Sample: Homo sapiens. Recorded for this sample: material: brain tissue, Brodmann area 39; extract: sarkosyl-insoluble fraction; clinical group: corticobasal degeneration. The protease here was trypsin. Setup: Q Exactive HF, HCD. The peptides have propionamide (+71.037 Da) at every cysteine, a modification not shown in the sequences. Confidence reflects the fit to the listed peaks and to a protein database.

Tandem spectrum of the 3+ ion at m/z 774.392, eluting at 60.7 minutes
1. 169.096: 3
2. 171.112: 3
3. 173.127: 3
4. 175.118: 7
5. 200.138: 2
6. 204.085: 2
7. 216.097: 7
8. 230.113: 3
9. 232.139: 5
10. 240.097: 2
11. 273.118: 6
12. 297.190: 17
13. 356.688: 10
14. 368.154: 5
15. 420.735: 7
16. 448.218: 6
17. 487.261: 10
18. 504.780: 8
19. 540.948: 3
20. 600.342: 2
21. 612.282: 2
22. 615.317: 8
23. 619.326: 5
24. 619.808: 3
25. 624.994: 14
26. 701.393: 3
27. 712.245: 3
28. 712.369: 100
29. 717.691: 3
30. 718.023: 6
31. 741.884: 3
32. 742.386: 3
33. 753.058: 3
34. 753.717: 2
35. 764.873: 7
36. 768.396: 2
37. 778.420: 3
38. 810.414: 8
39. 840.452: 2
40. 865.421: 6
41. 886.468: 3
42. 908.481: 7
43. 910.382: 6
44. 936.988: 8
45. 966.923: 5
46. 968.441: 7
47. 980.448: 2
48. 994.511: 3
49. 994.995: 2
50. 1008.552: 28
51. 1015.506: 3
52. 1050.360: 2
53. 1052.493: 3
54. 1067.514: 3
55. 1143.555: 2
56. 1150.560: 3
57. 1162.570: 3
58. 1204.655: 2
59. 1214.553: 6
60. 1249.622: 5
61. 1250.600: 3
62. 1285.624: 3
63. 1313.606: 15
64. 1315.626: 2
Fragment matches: 175.12 y1, 615.32 y7, 712.37 y8, 356.69 y8²⁺, 420.74 y9²⁺, 1008.55 y11, 504.78 y11²⁺, 741.88 y15²⁺, 810.41 y16²⁺, 908.48 y18²⁺, 936.99 y19²⁺, 717.69 y21³⁺, 171.11 b2, 968.44 b9, 1067.51 b10, 1214.55 b11, 1313.61 b12, 778.42 y16-CH4SO²⁺, 1285.62 a12, 753.06 precursor-CH4SO³⁺, 169.10 int. PA, 200.14 int. AK, 216.10 int. SGA, 273.12 int. GSGA, 297.19 int. PAK, 718.02 y21³⁺ 13C, 742.39 y15²⁺ 13C
ID: GLYDGPVHEVM(ox)VPAKPGSGAPAR
Certainty: high, 99%
Modifications: oxidation on M11 | Formula: C102H161N29O31S | Bond coverage: 13 of 22 | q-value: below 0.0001 | From protein: Dihydropyrimidinase-related protein 4 (DPYSL4, O14531) | Protein's organism: Homo sapiens